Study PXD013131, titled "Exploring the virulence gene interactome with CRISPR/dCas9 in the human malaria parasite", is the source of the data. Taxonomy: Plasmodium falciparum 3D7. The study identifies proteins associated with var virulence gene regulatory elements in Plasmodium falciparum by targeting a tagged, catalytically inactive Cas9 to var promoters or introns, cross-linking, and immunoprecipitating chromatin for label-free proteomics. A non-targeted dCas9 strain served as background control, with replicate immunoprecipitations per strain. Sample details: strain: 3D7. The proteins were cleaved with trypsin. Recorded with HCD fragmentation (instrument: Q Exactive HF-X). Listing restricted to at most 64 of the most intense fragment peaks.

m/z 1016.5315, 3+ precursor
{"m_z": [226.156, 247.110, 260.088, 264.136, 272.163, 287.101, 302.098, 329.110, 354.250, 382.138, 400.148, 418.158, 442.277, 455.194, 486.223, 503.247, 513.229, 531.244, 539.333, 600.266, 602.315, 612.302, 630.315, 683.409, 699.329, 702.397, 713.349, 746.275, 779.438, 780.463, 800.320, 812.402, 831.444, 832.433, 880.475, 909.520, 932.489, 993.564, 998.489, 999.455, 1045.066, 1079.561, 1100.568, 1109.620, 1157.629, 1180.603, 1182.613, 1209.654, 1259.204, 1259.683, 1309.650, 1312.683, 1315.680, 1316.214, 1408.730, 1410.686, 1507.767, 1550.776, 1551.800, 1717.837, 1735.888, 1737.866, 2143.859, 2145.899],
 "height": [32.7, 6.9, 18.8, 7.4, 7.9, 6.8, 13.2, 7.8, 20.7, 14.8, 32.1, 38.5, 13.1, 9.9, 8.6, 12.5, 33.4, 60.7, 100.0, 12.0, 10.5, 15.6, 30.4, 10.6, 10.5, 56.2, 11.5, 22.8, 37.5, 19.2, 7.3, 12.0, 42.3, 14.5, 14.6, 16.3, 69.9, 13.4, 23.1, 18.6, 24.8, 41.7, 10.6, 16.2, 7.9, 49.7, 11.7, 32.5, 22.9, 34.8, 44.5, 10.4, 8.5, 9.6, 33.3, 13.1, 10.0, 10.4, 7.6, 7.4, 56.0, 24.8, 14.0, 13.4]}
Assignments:
226.156  int(PK)
260.088  b_3
272.163  int(SAL)
329.110  b_4-H2O
354.250  int(PKK)
400.148  b_5-H2O
418.158  b_5
442.277  y_4
503.247  a_6
513.229  b_6-H2O
531.244  b_6
539.333  y_5
602.315  a_7
612.302  b_7-H2O
630.315  b_7
699.329  b_8-H2O
702.397  y_6
831.444  y_7
932.489  y_8
1045.066  y_18²⁺
1079.561  y_9
1100.568  b_21-NH3²⁺
1157.629  y_20-NH3²⁺
1180.603  y_10
1209.654  y_21²⁺
1259.204  y_22²⁺
1309.650  y_11
1408.730  y_12
1507.767  y_13
1717.837  y_15-H2O
1735.888  y_15
Candidate: SGDSALVSLEPKKPMVVETFTEYPPLGR
Confidence: confident
PTMs: none | Monoisotopic mass: 3046.5685 Da | Precursor mass error: +1.4 ppm | Matched intensity: 67% | Cleavages seen: 16 of 27 | Organism: Plasmodium falciparum | Residues whose order the peaks leave open: S1-D3, S4-A5, S8-E10, P11-K13, P14-M15, P25-R28